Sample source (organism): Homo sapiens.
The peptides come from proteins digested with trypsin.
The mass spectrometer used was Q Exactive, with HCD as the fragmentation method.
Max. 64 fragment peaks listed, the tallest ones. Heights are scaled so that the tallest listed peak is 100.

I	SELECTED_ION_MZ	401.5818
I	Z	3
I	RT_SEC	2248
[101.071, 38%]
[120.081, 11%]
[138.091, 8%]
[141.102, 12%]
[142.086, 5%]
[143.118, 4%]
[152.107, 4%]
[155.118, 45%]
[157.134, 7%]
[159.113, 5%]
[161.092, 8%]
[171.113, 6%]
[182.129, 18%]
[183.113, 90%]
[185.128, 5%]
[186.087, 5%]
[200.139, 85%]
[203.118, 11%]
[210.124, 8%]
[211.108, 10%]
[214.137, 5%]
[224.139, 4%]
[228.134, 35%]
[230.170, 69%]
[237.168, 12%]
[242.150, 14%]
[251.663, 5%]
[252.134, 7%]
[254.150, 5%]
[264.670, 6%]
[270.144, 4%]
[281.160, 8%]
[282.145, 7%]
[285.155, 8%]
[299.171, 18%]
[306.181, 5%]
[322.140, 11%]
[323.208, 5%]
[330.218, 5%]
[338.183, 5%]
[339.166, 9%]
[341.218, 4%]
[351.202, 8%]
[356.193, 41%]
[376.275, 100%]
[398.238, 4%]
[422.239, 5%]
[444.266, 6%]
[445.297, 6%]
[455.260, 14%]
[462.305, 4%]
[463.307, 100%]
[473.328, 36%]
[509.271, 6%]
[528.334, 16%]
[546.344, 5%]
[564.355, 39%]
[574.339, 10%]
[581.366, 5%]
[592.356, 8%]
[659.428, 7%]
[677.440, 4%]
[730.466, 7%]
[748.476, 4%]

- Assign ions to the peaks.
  {"imm. Q": 101.071, "int(VA-CO)": 143.118, "int(AL-CO)": 157.134, "int(VA)": 171.113, "int(AL)": 185.128, "a2": 200.139, "b2-H2O": 210.124, "b2-NH3": 211.108, "b2": 228.134, "intact tag": 230.170, "int(LQ)": 242.150, "int(QVA)": 299.171, "y4-H2O(2+)": 330.218, "b3-H2O": 338.183, "b3-NH3": 339.166, "int(LQV)": 341.218, "b3": 356.193, "y1": 376.275, "y2-H2O": 445.297, "b4": 455.260, "y2": 463.307, "b5-NH3": 509.271, "y3-H2O": 546.344, "y3": 564.355, "y4-H2O": 659.428, "y4": 677.440, "y5-H2O": 730.466, "y5": 748.476}

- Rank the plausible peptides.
  NLQVALTSK(tmt) (0.99)